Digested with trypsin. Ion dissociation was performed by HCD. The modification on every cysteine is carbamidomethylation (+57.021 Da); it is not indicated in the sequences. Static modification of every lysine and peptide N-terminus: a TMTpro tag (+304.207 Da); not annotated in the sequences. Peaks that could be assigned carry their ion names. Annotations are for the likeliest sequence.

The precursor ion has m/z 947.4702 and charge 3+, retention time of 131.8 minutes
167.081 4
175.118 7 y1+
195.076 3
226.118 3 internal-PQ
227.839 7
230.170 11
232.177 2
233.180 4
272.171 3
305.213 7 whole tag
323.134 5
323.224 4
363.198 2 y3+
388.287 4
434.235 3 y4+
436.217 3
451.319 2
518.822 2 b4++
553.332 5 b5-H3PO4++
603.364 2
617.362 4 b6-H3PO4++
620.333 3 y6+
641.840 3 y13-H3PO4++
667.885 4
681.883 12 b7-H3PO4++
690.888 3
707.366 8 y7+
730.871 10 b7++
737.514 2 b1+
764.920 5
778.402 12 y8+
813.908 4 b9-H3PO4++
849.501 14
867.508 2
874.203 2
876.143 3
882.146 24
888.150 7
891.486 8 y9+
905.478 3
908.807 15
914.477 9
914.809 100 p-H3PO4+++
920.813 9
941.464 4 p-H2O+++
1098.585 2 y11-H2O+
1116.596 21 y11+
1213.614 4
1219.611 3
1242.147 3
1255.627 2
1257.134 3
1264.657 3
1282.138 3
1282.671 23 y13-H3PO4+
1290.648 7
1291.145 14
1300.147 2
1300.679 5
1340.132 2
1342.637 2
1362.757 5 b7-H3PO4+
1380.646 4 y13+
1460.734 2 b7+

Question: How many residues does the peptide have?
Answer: It has 20 residues.

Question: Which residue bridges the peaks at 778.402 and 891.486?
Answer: Observed difference: 113.084. Matching residue: leucine or isoleucine (L/I). Residue mass: 113.084.

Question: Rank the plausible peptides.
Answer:
- KANNS(+79.97)QEPS(+79.97)PQLASSVASTR (confidence 0.99)

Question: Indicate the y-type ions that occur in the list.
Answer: y1, y3, y4, y6, y7, y8, y9, y11 and y13.

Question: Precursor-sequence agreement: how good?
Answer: Calculation gives m/z 947.4661, hence an error of +4.4 ppm.

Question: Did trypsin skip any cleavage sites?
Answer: 1; cleavage was missed after K1.